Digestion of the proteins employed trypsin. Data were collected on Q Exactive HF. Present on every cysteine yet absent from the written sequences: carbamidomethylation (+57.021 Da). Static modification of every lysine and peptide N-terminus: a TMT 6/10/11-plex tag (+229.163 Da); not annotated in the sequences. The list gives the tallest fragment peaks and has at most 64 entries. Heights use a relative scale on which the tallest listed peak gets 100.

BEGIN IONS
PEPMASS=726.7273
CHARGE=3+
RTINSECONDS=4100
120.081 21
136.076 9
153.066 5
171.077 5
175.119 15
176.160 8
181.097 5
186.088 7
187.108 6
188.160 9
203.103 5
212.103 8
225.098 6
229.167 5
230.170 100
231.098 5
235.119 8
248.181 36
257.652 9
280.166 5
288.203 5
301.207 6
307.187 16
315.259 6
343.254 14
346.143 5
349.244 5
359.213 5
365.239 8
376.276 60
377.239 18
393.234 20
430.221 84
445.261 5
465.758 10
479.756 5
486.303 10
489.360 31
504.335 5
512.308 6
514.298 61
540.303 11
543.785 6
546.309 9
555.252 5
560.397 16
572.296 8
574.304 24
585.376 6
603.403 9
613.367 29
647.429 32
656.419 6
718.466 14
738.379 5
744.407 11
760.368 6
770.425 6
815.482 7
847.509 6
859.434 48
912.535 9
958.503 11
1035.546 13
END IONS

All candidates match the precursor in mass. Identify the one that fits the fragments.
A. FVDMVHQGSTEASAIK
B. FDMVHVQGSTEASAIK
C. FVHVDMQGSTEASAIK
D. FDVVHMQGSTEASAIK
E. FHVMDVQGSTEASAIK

E, which is FHVMDVQGSTEASAIK. Matched b and y ions stand at 11 for A, 13 for B, 13 for C, 11 for D and 18 for E.

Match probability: 0.99
Interpreted peaks: whole tag at 230.170, b5++ at 430.221, b2+ at 514.298, y1+ at 376.276, b5+ at 859.434, y4+ at 647.429, y2+ at 489.360, b3+ at 613.367, imm F at 120.081, b1+ at 377.239, b3++ at 307.187, y3+ at 560.397, y5+ at 718.466, b6+ at 958.503, b4+ at 744.407, a2+ at 486.303, b2++ at 257.652, b8++ at 572.296, internal QG at 186.088, b7++ at 543.785, a3+ at 585.376, y6+ at 847.509, internal VMD at 346.143, internal TE-CO at 203.103, internal TE at 231.098, a1+ at 349.244, b6++ at 479.756